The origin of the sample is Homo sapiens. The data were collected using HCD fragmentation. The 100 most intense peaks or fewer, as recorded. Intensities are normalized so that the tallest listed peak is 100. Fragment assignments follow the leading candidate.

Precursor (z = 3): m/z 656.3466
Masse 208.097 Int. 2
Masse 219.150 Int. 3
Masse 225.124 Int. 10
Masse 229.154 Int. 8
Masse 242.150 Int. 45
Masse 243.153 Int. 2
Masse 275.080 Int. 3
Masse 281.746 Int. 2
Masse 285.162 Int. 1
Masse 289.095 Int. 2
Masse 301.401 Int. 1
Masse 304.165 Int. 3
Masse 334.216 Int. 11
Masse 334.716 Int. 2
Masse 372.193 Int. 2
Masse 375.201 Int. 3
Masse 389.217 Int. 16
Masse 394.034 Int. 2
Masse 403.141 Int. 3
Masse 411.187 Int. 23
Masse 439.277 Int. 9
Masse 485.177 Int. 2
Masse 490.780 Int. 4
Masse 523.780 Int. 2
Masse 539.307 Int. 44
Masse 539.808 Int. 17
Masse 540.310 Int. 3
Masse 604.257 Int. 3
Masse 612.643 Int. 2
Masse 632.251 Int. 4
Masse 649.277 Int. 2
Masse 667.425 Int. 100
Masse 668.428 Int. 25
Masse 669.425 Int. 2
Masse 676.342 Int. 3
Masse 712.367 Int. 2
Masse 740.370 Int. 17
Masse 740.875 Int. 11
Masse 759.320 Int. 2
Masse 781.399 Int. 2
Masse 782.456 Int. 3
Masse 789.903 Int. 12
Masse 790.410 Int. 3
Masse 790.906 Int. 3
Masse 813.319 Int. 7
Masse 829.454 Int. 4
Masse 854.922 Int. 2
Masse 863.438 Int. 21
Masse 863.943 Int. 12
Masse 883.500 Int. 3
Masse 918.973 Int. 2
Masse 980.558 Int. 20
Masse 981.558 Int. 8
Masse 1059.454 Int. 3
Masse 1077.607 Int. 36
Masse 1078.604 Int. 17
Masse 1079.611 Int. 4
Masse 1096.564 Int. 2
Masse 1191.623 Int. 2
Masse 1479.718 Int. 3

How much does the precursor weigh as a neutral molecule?
The expression (m/z − 1.00728) × 3 evaluates to 1966.018 Da.

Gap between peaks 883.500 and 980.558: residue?
A gap of 97.058 fits proline (P), residue mass 97.053.

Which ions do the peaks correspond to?
225.124 (b2-NH3), 229.154 (y2), 242.150 (b2), 243.153 (b2 M+1), 275.080 (int(C[Carbamidomethyl]N)), 289.095 (int(GAC[Carbamidomethyl])), 304.165 (int(FVG)), 334.216 (y6²⁺), 334.716 (y6²⁺ M+1), 372.193 (b3-NH3), 375.201 (int(QFV)), 389.217 (b3), 403.141 (int(GAC[Carbamidomethyl]N)), 411.187 (int(PPTD)), 439.277 (int(PGRK)), 490.780 (y9²⁺), 539.307 (y10²⁺), 539.808 (y10²⁺ M+1), 540.310 (y10²⁺ M+2), 667.425 (y6), 668.428 (y6 M+1), 669.425 (y6 M+2), 676.342 (y12²⁺), 740.370 (y14²⁺), 740.875 (y14²⁺ M+1), 781.399 (y15-NH3²⁺), 782.456 (y7), 789.903 (y15²⁺), 790.410 (y15²⁺ M+1), 790.906 (y15²⁺ M+2), 854.922 (y16-NH3²⁺), 863.438 (y16²⁺), 863.943 (y16²⁺ M+1), 883.500 (y8), 980.558 (y9), 981.558 (y9 M+1), 1077.607 (y10), 1078.604 (y10 M+1), 1079.611 (y10 M+2)

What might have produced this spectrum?
IQFVGAC[Carbamidomethyl]NPPTDPGRKPL (99%)